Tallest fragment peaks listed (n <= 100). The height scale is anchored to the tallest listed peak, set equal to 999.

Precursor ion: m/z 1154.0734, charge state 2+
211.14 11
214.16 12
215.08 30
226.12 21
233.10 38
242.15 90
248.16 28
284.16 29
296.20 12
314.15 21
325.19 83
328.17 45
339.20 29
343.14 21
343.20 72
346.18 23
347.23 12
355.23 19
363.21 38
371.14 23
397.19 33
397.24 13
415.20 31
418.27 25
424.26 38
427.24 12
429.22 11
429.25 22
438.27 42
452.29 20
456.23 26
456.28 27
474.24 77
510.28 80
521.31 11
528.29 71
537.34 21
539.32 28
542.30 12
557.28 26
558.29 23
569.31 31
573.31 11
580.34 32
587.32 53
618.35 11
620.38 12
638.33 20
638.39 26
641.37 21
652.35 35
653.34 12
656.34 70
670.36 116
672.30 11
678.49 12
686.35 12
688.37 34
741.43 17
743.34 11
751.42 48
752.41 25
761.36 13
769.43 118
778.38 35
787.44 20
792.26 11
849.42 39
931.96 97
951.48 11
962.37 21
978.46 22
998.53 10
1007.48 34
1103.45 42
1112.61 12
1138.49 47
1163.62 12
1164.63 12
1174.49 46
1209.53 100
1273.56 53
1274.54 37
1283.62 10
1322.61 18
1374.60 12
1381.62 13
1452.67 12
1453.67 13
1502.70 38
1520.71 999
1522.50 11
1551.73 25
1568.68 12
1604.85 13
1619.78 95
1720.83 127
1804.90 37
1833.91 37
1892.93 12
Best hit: MTIQLTVPTIAC(+57.02)EAC(+57.02)AEAVTK
Estimated confidence: secure, 99%
Mass error: +0.1 ppm | Matched intensity: 61% | Cleavages seen: 16 of 20 | Precursor neutral mass: 2306.132 Da | Residues the ladder does not order: M1-T2, P8-T9, A16-E17, T20-K21
Fragment annotation:
1520.71	y14+
1720.83	y16+
769.43	b7-H2O+
670.36	b6-H2O+
1209.53	y11+
1619.78	y15+
242.15	internal IQ
325.19	internal TIQ-H2O
474.24	b4+
343.20	internal TIQ
587.32	b5+
1138.49	y10+
328.17	b3-H2O+
849.42	y8+
1502.70	y14-H2O+
233.10	b2+
1833.91	y17+
778.38	y7+
688.37	b6+
569.31	b5-H2O+
215.08	b2-H2O+
248.16	y2+
456.28	internal TIQL
456.23	b4-H2O+
418.27	y4+
346.18	b3+
978.46	y9+
787.44	b7+
355.23	internal IQL
1322.61	y12+
214.16	internal IQ-CO
347.23	y3+
618.35	y6+
672.30	internal PTIAC(+57.02)E

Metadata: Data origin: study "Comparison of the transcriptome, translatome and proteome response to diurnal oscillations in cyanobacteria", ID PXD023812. Sample source (organism): Synechocystis sp. PCC 6803 substr. GT-I. Recorded for this sample: strain: PCC 6803 substrain GT-I; material: cells; medium: BG-11; setting: turbidostat photobioreactor, artificial day-night light regime, 7% CO2. Cleavage enzyme: trypsin. The fragmentation method was HCD, and the measurements were made on Q Exactive HF.